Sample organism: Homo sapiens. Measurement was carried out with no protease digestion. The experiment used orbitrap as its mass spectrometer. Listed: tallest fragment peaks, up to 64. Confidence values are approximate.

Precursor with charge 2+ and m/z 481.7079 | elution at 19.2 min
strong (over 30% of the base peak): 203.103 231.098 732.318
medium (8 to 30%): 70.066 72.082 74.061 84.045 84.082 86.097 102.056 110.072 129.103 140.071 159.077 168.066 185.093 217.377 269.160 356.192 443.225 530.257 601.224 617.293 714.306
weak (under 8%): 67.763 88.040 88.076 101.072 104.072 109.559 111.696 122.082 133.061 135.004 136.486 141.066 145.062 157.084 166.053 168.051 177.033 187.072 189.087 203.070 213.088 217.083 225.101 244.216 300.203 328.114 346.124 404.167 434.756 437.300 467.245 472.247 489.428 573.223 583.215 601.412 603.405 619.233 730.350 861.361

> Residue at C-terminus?
L/I (leucine or isoleucine).

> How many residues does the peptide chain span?
The peptide has 9 residues.

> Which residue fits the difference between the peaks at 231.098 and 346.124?
Gap: 115.026 | Match: aspartate (D) | Residue mass: 115.027

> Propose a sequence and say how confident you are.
{"TEDSSSSHI": 0.99}

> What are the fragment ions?
269.160 [y2], 356.192 [y3], 443.225 [y4], 530.257 [y5], 617.293 [y6], 732.318 [y7], 861.361 [y8], 231.098 [b2], 346.124 [b3], 714.306 [y7-H2O], 213.088 [b2-H2O], 328.114 [b3-H2O], 74.061 [a1], 203.103 [a2], 84.045 [immonium E-H2O], 86.097 [immonium L/I], 88.040 [immonium D], 102.056 [immonium E], 110.072 [immonium H]

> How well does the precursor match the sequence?
Theoretical m/z = 481.7067, thus error = +2.5 ppm.

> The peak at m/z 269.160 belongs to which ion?
What appears at m/z 269.160 is y2, namely the last 2 residues (HI), charge 1+.

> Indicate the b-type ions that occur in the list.
b2 and b3.

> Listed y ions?
y2, y3, y4, y5, y6, y7 and y8.